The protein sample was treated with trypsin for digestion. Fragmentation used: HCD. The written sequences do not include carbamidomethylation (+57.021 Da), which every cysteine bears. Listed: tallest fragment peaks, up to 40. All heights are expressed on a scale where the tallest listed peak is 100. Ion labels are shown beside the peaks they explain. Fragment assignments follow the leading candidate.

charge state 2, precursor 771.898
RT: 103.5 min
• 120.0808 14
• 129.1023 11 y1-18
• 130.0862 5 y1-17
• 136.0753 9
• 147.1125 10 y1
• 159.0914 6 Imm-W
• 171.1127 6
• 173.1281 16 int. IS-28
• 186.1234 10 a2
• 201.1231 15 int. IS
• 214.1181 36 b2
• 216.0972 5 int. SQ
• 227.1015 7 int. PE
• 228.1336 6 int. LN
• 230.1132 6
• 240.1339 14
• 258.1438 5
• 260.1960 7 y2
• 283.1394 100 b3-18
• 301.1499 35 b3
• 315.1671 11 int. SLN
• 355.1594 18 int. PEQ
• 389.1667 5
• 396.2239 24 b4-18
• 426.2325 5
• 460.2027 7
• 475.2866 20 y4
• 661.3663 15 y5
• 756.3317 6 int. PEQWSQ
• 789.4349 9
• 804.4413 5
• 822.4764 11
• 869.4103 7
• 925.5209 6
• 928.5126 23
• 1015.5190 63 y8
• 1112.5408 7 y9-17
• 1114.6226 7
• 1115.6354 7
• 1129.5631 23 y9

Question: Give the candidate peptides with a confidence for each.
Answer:
1) [Carbamyl]-GISLNPEQWSQLK (99%)

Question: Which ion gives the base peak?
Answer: The peak at m/z 283.1394 is assigned to b3-18, which represents the first 3 residues (GIS), charge 1+ after loss of water.

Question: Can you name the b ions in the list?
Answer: b2 and b3.